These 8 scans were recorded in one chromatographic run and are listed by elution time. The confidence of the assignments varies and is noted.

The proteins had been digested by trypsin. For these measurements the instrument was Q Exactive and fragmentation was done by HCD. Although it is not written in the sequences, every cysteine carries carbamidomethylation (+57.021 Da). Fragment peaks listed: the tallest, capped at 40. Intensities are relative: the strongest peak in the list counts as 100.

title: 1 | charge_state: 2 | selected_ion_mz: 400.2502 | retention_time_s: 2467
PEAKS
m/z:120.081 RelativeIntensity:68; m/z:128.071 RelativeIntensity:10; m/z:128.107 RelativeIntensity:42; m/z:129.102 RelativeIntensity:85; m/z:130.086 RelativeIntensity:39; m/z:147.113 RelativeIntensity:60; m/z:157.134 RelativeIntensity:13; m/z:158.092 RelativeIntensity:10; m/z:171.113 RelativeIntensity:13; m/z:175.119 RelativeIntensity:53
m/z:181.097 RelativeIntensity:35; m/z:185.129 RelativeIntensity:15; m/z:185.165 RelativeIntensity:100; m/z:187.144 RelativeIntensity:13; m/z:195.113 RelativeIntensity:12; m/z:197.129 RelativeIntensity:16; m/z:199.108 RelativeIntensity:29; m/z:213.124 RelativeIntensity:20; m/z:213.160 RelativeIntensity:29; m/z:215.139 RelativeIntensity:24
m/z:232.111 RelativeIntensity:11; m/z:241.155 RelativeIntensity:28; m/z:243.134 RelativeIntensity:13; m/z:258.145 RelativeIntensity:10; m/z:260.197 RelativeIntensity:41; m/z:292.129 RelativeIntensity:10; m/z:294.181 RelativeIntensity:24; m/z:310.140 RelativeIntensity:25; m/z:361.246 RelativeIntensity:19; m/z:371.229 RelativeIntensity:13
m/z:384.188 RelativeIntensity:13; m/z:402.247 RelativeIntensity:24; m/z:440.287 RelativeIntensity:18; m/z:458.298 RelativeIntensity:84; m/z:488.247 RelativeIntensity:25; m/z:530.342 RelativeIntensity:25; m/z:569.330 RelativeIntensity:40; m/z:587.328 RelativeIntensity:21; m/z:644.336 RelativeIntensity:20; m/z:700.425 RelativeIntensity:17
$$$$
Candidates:
1. VLEPTLK, probability 95%
Matched intensity: 46%; Residues the ladder does not order: none
Ions assigned: y1-H2O = 129.102, y1-NH3 = 130.086, y1 = 147.113, a2 = 185.165, b2 = 213.160, y2 = 260.197, y3 = 361.246, y4-H2O = 440.287, y4 = 458.298, y5-H2O = 569.330, y6 = 700.425

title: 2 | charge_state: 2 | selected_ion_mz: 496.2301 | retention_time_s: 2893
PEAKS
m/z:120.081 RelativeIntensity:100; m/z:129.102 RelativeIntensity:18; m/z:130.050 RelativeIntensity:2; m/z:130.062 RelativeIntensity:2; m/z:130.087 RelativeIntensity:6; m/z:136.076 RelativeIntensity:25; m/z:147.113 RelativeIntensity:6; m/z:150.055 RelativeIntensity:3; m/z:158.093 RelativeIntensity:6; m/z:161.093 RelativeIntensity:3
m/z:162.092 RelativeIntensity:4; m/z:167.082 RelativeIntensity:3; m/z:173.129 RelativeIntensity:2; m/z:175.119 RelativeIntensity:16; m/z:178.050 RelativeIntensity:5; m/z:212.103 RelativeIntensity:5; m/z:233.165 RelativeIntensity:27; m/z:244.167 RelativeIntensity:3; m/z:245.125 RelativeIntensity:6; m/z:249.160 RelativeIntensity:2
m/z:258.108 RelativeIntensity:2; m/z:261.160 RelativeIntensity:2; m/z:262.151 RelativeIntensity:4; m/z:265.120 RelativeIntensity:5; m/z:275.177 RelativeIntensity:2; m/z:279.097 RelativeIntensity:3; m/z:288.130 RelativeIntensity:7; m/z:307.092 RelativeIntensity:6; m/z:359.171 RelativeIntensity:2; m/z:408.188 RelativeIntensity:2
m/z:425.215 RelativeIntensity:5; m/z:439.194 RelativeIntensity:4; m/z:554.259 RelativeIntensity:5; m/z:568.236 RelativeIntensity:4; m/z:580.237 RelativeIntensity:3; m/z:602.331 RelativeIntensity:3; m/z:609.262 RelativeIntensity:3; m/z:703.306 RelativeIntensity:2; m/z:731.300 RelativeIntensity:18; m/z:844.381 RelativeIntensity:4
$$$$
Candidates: unknown

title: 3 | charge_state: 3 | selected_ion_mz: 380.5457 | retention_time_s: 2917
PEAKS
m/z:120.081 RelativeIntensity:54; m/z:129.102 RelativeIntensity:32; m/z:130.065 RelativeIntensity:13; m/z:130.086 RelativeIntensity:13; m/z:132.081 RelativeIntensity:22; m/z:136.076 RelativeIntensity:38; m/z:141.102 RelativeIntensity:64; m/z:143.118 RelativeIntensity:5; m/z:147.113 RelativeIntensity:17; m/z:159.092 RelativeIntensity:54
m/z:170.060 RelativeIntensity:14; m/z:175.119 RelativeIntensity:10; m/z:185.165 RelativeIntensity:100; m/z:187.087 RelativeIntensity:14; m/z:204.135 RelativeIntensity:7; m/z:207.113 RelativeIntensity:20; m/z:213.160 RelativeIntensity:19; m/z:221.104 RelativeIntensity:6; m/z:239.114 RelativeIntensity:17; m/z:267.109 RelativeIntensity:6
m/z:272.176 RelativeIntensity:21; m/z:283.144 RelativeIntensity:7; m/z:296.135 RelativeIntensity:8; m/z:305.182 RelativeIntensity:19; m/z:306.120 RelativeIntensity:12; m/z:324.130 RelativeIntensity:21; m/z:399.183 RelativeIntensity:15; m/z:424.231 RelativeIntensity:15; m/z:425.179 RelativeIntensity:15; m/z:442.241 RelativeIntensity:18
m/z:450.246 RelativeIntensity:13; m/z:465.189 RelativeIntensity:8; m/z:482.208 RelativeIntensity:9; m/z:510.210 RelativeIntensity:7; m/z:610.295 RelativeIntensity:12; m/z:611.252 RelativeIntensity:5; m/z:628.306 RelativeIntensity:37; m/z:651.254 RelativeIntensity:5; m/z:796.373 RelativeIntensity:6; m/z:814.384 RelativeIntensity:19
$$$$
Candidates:
1. LVLWGEHTGK, probability 99%
Matched intensity: 59%; Residues the ladder does not order: L1-V2, G5-E6
Ions assigned: y1-H2O = 129.102, y1-NH3 = 130.086, y1 = 147.113, imm W = 159.092, a2 = 185.165, y2 = 204.135, b2 = 213.160, internal HT-H2O = 221.104, internal HT = 239.114, internal EH = 267.109, internal HTG = 296.135, y3 = 305.182, internal GEH-H2O = 306.120, internal GEH = 324.130, y7-NH3^2 = 399.183, y4-H2O = 424.231, internal GEHT = 425.179, y4 = 442.241, internal WGEH = 510.210, y6-H2O = 610.295, y6 = 628.306, y7-H2O = 796.373, y7 = 814.384

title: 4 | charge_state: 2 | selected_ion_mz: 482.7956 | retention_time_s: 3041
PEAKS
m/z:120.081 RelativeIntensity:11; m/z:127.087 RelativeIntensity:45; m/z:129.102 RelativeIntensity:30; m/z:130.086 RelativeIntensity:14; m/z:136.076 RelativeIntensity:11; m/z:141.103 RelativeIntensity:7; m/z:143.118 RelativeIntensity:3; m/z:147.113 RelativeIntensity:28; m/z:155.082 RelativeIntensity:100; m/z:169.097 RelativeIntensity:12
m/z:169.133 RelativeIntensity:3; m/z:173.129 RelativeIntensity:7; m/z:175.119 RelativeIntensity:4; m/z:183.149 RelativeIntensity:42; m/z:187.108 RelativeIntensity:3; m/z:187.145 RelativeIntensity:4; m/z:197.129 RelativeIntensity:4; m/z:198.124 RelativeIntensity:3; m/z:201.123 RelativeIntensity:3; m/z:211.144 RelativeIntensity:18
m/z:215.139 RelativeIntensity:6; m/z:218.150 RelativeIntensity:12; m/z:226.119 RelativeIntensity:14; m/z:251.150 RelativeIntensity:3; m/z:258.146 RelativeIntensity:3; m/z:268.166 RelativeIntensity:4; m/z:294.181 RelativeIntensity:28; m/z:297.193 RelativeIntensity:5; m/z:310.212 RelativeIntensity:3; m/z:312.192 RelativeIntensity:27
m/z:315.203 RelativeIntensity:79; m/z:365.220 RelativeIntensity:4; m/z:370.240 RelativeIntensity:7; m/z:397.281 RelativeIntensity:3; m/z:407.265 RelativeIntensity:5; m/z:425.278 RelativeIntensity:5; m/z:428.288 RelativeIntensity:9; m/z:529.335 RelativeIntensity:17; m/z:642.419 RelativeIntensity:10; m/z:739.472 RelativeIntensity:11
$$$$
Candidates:
1. KSSLIAAFK, probability 75%
2. anything else, probability 25%
Ions assigned: imm F = 120.081, y1-H2O = 129.102, y1-NH3 = 130.086, y1 = 147.113, b2-H2O = 198.124, y2 = 294.181, y3 = 365.220, b5 = 529.335

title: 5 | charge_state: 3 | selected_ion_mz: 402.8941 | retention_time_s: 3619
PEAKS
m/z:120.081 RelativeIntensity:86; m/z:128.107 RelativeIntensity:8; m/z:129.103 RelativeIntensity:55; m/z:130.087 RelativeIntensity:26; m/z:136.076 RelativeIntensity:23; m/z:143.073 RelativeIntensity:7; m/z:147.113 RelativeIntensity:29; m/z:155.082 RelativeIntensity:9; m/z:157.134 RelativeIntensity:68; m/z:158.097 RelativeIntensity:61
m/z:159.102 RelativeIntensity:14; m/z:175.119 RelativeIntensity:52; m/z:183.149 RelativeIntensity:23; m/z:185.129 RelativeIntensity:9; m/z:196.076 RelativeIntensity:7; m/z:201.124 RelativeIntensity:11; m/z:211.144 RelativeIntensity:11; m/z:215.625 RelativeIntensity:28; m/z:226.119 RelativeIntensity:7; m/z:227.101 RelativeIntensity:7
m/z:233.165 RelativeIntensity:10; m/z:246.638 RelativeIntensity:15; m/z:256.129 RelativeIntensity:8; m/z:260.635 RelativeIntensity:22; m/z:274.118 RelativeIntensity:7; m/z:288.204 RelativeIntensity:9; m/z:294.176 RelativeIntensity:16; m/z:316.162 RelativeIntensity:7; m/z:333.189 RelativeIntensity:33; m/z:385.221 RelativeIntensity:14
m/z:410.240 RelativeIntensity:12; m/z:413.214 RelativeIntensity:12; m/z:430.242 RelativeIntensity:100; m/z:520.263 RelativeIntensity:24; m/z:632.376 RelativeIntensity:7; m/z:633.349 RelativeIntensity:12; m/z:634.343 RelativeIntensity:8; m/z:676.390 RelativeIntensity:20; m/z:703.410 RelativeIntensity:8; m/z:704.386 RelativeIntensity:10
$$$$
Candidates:
1. MKGFSLLPGTR, probability 90%
Matched intensity: 37%; Residues the ladder does not order: M1-L7, G9-T10
Ions assigned: imm F = 120.081, y1 = 175.119, y4^2 = 215.625, internal PGT = 256.129, y3-NH3 = 316.162, y3 = 333.189, y4-NH3 = 413.214, y4 = 430.242

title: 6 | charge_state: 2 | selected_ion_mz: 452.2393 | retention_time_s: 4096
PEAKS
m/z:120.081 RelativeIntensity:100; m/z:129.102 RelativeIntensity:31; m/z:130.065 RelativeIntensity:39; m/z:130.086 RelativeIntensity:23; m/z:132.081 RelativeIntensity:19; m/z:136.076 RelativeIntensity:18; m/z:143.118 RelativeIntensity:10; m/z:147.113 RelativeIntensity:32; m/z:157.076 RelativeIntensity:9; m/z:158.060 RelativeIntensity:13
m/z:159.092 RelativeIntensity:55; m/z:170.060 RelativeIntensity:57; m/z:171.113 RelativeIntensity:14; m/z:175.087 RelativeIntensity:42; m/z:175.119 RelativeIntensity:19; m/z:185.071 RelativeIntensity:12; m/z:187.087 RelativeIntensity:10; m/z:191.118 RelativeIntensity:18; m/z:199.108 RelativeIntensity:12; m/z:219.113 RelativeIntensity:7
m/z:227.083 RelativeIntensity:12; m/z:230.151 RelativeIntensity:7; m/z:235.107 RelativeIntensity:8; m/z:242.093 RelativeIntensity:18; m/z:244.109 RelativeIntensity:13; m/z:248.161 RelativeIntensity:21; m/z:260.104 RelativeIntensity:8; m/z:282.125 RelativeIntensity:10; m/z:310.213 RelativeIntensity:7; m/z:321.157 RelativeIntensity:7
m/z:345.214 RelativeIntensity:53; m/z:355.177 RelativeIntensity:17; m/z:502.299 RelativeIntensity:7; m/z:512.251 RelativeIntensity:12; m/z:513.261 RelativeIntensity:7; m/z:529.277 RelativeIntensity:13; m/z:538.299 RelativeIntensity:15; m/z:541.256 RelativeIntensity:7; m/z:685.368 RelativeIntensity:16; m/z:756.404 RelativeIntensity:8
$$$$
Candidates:
1. FAFSLYR, probability 80%
2. anything else, probability 20%
Ions assigned: imm F = 120.081, imm Y = 136.076, y1 = 175.119, a2 = 191.118, b2 = 219.113, y2-NH3 = 321.157, y4 = 538.299, y5 = 685.368, y6 = 756.404

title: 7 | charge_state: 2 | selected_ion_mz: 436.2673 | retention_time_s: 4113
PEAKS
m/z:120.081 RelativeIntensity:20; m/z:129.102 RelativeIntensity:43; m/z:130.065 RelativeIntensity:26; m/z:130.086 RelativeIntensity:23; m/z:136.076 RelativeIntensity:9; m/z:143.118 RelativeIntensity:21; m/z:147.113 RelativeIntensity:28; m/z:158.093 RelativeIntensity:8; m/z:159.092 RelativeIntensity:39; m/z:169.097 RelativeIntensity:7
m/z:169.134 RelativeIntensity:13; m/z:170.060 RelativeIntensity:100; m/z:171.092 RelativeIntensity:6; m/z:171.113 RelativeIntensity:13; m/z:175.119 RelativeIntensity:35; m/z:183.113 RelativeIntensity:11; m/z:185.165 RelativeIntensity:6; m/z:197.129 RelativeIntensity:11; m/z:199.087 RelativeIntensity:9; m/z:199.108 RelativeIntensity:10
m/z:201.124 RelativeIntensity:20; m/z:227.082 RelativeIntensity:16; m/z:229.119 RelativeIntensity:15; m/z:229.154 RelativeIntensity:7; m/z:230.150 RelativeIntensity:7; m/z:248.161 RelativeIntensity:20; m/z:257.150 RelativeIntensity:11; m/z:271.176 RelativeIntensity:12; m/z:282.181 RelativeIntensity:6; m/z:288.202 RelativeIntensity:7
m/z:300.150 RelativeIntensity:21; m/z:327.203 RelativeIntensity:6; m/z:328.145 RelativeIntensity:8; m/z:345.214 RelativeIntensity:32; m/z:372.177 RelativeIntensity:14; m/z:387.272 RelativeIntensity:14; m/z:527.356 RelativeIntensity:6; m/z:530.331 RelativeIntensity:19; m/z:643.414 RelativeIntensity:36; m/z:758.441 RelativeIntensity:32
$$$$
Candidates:
1. EVLELLR, probability 70%
2. anything else, probability 30%
Ions assigned: y1-NH3 = 158.093, y1 = 175.119, a2 = 201.124, b2 = 229.119, y2-NH3 = 271.176, y2 = 288.202, y4 = 530.331, y5 = 643.414

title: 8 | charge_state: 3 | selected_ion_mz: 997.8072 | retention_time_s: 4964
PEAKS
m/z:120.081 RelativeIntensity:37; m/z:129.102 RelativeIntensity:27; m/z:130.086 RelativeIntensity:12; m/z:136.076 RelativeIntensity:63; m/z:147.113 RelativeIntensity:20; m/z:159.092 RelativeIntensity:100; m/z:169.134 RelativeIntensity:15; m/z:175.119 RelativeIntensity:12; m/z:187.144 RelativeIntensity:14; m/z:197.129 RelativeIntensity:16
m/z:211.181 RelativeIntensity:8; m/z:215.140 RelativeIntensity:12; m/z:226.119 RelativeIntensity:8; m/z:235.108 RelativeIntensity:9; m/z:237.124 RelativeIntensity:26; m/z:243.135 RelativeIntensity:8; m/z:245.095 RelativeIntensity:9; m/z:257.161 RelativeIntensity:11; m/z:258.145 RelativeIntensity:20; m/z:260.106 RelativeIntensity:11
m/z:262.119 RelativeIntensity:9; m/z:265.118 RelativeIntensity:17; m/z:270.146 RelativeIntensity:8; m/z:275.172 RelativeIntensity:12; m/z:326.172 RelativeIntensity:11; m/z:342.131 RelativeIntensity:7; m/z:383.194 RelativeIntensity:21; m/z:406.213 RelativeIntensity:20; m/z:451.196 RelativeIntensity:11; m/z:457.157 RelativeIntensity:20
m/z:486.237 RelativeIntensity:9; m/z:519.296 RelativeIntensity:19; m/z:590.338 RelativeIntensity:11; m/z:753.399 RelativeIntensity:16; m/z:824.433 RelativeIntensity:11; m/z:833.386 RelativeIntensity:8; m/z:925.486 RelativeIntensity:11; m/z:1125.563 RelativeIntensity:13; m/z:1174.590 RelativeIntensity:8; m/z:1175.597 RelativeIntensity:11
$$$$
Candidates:
1. TYWPVGEPDEDSLYTIEATAYALMQK, probability 90%
Matched intensity: 81%; Residues the ladder does not order: T1-Y2, P4-E7, P8-I16, E17-A18
Ions assigned: y1-H2O = 129.102, y1-NH3 = 130.086, imm Y = 136.076, y1 = 147.113, imm W = 159.092, internal PV-CO = 169.134, internal TI-CO = 187.144, internal PV = 197.129, internal TI = 215.140, internal AY = 235.108, a2 = 237.124, internal IE = 243.135, y2-H2O = 257.161, y2-NH3 = 258.145, internal MQ = 260.106, b2 = 265.118, y2 = 275.172, internal EPD = 342.131, internal PVGE = 383.194, y3 = 406.213, b3 = 451.196, internal PDED = 457.157, y4 = 519.296, y5 = 590.338, y6 = 753.399, y7 = 824.433, b7 = 833.386, y8 = 925.486, y10 = 1125.563